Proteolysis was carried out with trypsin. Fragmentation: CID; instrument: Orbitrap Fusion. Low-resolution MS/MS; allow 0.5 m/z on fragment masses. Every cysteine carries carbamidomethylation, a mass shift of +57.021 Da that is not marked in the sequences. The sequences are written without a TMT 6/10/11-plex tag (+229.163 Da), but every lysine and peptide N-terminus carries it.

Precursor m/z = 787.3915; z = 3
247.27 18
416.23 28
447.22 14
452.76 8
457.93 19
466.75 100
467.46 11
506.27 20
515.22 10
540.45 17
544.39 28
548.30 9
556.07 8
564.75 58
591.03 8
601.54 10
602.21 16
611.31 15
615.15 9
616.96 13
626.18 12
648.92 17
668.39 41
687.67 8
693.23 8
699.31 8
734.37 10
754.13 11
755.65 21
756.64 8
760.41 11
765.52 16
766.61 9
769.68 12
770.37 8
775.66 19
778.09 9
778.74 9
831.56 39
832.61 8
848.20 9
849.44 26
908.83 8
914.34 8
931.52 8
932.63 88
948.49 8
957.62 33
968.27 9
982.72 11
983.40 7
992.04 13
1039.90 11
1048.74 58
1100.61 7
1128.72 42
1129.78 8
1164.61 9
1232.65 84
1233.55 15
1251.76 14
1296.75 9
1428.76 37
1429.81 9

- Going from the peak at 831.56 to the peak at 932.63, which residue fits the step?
  Subtraction gives 101.07, which matches the residue mass of threonine (T) (101.05).

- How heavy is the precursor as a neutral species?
  Neutral mass = 3 × (m/z − 1.00728) = 2359.153 Da.

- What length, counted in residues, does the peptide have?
  Residue count: 22.

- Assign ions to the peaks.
  - 247.27: y2
- 447.22: y4
- 548.30: y5
- 734.37: y7
- 1232.65: y12
- 1428.76: y14
- 540.45: b4
- 668.39: b6
- 831.56: b7
- 932.63: b8
- 1128.72: b10
- 1296.75: b12
- 648.92: b12^2
- 849.44: b16^2
- 957.62: b18^2
- 948.49: b18-H2O^2
- 992.04: b19-H2O^2
- 1048.74: b20-H2O^2
- 1100.61: a10
- 832.61: b7 isotope
- 1129.78: b10 isotope
- 1233.55: y12 isotope
- 1429.81: y14 isotope

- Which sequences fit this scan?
  APAAAGYTPVPASENADTSINN
Est. probability: 99%
Other contenders: nothing close

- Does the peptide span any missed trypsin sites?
  It has none.

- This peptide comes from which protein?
  MFS transporter (PAPYR_7197, A0ABQ8UI42), residues 516 to 537.

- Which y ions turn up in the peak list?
  y2, y4, y5, y7, y12 and y14.

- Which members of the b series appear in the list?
  b4, b6, b7, b8, b10, b12, b16 and b18.